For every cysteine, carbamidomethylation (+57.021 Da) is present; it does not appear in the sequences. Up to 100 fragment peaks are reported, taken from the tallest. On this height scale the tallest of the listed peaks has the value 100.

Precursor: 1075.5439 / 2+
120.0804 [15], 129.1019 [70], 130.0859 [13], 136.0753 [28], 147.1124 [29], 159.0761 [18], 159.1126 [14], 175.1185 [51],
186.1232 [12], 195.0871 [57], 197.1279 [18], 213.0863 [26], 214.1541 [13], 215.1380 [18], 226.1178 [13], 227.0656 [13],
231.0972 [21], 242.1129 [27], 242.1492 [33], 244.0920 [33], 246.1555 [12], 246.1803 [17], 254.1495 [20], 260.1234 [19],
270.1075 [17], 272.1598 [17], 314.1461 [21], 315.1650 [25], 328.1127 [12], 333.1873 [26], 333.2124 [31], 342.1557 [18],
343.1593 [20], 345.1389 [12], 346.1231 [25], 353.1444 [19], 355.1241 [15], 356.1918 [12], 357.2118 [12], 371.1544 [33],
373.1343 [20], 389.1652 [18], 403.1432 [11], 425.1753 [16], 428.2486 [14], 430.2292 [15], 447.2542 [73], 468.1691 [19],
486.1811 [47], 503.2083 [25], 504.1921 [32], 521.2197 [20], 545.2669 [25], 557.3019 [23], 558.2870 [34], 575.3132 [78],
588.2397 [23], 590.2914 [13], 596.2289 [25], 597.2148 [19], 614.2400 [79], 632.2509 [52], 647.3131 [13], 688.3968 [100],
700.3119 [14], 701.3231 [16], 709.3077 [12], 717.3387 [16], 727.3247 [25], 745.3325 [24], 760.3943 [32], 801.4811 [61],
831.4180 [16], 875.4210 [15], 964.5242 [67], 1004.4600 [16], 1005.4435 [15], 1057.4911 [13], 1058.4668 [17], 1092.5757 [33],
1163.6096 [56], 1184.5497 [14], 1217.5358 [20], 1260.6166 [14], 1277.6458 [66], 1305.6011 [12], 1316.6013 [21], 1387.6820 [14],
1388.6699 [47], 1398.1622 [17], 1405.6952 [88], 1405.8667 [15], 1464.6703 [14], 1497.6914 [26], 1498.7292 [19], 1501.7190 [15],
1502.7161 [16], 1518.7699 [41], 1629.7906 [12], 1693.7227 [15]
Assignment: TGTQ(deam)DQIQNAQYLLQNSVK
Reliability: 98%
Elemental formula: C91H148N26O34; Calculated monoisotopic mass: 2149.0651 Da; Backbone bonds with an ion: 14 of 18; Source protein: Heterogeneous nuclear ribonucleoprotein K (HNRNPK, P61978); Location: 438-456; Taxon: Homo sapiens; Observed mass: 2149.073 Da; Order taken from the database: T1-G2, Q8-A10, Q11-Y12
Peaks accounted for: 129.1019 y1-H2O | 130.0859 y1-NH3 | 136.0753 imm. Y | 147.1124 y1 | 159.0761 b2 | 242.1129 b3-H2O | 246.1803 y2 | 260.1234 b3 | 314.1461 internal QNA | 328.1127 internal TQ(deam)D-H2O | 333.2124 y3 | 346.1231 internal TQ(deam)D | 356.1918 internal IQN | 371.1544 b4-H2O | 373.1343 internal Q(deam)DQ | 389.1652 b4 | 403.1432 internal GTQ(deam)D | 430.2292 y4-NH3 | 447.2542 y4 | 486.1811 b5-H2O | 504.1921 b5 | 557.3019 y5-H2O | 558.2870 y5-NH3 | 575.3132 y5 | 614.2400 b6-H2O | 632.2509 b6 | 688.3968 y6 | 717.3387 a7 | 727.3247 b7-H2O | 745.3325 b7 | 801.4811 y7 | 1058.4668 b10

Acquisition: Organism: Homo sapiens. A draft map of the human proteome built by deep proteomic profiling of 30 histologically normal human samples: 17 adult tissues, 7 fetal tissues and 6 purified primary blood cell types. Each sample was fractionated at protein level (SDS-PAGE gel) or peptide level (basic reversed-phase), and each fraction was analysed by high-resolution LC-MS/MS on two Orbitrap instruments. Conditions of this sample: clinical group: histologically normal; time: fetal; material: liver; extract: basic reversed-phase peptide fractionation; method: basic reversed-phase fractionation, LTQ Orbitrap Elite; fraction: 15. The technique used to fragment the peptides was HCD.